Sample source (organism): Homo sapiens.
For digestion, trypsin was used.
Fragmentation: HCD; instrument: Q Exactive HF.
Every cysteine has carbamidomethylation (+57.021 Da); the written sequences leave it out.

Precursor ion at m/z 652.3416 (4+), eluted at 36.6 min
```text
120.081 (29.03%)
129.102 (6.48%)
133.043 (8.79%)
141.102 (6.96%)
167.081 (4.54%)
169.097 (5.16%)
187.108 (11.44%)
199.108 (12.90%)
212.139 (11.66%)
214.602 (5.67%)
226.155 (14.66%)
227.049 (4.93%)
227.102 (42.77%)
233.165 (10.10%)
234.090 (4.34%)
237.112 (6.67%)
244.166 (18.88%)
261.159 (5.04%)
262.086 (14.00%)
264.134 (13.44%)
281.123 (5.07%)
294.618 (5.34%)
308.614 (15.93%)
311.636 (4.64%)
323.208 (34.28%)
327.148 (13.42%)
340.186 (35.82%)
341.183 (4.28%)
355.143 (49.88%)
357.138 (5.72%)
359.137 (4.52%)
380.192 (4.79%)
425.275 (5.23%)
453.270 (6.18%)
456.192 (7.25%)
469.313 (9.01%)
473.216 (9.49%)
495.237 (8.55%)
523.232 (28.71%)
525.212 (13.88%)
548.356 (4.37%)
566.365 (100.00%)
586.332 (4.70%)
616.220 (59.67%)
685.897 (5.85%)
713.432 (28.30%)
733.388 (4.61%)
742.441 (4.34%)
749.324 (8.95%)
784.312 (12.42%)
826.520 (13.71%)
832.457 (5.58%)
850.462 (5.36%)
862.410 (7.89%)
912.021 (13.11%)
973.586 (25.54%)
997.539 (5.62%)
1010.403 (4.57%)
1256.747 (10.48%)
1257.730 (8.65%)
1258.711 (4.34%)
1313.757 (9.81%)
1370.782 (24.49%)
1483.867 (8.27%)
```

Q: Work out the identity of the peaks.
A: 120.081: immonium F; 129.102: y1-H2O+; 133.043: immonium C(cam); 141.102: internal-PA-CO; 169.097: internal-PA; 187.108: internal-SV; 199.108: internal-PE-CO; 226.155: y2-H2O+; 227.102: internal-PE; 233.165: internal-FL-CO; 234.090: a2+; 244.166: y2+; 261.159: internal-FL; 262.086: b2+; 323.208: internal-PPK; 340.186: internal-PEL; 341.183: internal-GPSV; 355.143: internal-CPP; 359.137: b3+; 453.270: internal-PELL; 456.192: b4+; 469.313: y4+; 523.232: internal-PPCPA; 566.365: y5+; 616.220: b5+; 685.897: y13++; 713.432: y6+; 742.441: y14++; 784.312: b7+; 826.520: y7+; 912.021: y17++; 973.586: y8+; 1010.403: b9+; 1256.747: y11+; 1313.757: y12+; 1370.782: y13+; 1483.867: y14+

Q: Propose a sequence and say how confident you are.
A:
1) TCPPCPAPELLGGPSVFLFPPKPK, very strong, 99%

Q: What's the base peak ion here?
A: The peak at m/z 566.365 comes from y5+, that is, the last 5 residues (PPKPK), charge 1+.

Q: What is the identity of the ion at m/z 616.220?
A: m/z 616.220 is b5+: the first 5 residues (TCPPC), charge 1+.

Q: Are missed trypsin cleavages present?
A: There are none.

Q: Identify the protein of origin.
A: Immunoglobulin gamma-1 heavy chain (P0DOX5), residues 227 to 250 (not unique: other genes encoding it, 1).